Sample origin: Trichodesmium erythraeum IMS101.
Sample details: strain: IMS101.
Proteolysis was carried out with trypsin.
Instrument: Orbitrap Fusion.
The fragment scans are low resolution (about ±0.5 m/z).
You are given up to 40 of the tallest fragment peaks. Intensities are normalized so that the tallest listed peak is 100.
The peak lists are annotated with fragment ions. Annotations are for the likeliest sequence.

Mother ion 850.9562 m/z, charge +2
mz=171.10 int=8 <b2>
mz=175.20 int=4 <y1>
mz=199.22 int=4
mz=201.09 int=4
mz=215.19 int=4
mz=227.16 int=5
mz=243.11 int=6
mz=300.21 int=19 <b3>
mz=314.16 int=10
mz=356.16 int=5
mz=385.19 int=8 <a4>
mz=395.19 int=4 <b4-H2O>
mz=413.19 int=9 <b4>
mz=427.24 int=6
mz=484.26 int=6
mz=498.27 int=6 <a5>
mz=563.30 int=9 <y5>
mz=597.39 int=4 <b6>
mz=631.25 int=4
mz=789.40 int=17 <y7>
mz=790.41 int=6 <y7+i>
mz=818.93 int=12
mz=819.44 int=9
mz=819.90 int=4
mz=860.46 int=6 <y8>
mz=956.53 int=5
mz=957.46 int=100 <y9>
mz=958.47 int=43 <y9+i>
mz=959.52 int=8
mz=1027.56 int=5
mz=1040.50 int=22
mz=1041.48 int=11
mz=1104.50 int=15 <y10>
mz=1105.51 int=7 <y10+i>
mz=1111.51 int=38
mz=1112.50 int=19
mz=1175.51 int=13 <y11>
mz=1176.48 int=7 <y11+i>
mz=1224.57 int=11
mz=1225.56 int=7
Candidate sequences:
#1 VAELLAM[Oxidation]PAPEFIGAR - 99%
Mods: oxidation on M7
Molecular formula: C77H125N19O22S
Calculated mass: 1699.8967 Da
Error: +0.7 ppm
Cleavages seen: 10 of 15
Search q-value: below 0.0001
From protein: Asparaginase (Tery_4641, Q10VW2)
Protein positions: 163-178
Neutral mass: 1699.898 Da